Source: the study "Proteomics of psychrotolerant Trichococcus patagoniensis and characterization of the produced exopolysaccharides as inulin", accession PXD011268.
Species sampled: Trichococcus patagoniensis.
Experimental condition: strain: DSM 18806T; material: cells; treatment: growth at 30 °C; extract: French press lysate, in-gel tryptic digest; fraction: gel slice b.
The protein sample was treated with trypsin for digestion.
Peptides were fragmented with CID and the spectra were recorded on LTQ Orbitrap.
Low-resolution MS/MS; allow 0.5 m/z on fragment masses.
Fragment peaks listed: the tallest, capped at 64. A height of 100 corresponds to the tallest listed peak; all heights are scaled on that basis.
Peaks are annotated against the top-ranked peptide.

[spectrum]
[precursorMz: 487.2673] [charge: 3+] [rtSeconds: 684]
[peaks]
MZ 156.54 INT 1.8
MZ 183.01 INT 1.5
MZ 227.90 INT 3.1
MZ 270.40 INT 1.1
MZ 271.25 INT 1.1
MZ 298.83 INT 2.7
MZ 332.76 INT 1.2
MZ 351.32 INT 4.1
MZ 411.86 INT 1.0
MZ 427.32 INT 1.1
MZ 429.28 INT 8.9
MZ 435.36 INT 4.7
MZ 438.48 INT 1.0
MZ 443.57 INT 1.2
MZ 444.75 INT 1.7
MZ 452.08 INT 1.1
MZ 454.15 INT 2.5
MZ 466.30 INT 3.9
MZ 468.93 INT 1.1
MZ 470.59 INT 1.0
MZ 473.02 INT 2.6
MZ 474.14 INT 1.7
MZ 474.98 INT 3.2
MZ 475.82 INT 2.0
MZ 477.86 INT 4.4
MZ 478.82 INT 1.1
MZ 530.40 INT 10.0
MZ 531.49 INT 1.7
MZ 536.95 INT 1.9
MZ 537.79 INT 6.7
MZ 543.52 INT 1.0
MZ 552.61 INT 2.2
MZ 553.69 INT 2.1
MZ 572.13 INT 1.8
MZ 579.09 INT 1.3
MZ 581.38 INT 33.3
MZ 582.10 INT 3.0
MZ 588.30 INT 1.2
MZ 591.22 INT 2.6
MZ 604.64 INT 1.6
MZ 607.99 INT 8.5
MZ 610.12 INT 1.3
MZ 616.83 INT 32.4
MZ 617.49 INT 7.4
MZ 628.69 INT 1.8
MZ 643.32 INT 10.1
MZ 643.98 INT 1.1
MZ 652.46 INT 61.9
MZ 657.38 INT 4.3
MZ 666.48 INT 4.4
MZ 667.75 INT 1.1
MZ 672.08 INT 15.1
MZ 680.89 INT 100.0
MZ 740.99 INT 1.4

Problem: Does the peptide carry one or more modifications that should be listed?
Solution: No modifications to list.

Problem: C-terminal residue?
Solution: That is lysine (K).

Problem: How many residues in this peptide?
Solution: The peptide has 13 residues.

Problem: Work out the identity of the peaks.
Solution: 351.32 [y5++] | 466.30 [y7++] | 581.38 [y9++] | 616.83 [y10++] | 652.46 [y11++] | 435.36 [y11+++] | 680.89 [y12++] | 657.38 [b12++] | 607.99 [y10-H2O++] | 643.32 [y11-H2O++] | 429.28 [y11-H2O+++] | 672.08 [y12-H2O++]

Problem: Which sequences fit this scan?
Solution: VGAATETELRERK
Estimated confidence: 99%

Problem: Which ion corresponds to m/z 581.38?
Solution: m/z 581.38 is identified as y9++, representing the last 9 residues (TETELRERK), charge 2+.

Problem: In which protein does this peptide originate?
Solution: Chaperonin GroEL (groEL, A0A2T5I8C0), residues 379 to 391.

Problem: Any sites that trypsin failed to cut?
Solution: Missed after R10 and R12; count 2.